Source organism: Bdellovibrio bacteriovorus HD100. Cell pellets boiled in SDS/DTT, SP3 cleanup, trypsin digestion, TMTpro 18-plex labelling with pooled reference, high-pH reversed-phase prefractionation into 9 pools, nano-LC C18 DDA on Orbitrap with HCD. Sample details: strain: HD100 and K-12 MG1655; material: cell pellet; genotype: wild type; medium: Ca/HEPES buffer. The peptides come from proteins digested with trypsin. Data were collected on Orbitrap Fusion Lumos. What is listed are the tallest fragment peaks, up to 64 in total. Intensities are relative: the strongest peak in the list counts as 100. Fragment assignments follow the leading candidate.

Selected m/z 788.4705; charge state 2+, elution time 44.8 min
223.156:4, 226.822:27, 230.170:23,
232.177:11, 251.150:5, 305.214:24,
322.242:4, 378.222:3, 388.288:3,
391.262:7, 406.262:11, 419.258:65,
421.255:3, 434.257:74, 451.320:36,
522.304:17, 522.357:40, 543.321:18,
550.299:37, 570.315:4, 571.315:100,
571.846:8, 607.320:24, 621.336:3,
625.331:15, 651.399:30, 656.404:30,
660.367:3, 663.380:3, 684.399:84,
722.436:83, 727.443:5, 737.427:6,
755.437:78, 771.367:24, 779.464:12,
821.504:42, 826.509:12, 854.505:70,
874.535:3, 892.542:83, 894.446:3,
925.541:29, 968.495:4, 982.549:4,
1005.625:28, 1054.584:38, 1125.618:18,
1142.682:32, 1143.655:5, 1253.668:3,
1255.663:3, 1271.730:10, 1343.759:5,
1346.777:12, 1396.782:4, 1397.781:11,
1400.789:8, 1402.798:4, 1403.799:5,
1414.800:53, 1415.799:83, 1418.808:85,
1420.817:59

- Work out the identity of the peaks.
  451.320,y(1)+
522.357,y(2)+
651.399,y(3)+
722.436,y(4)+
821.504,y(5)+
892.542,y(6)+
1005.625,y(7)+
1142.682,y(8)+
571.846,y(8)++
434.257,b(1)+
571.315,b(2)+
684.399,b(3)+
755.437,b(4)+
378.222,b(4)++
854.505,b(5)+
925.541,b(6)+
1054.584,b(7)+
1125.618,b(8)+
874.535,y(6)-H2O+
737.427,b(4)-H2O+
406.262,a(1)+
543.321,a(2)+
656.404,a(3)+
727.443,a(4)+
826.509,a(5)+
779.464,parent-H2O++
223.156,int HI-CO
251.150,int HI
421.255,int HIAV
305.214,cleaved tag

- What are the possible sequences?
  1) (tmtpro)-EHIAVAEAK(tmtpro), probability 99%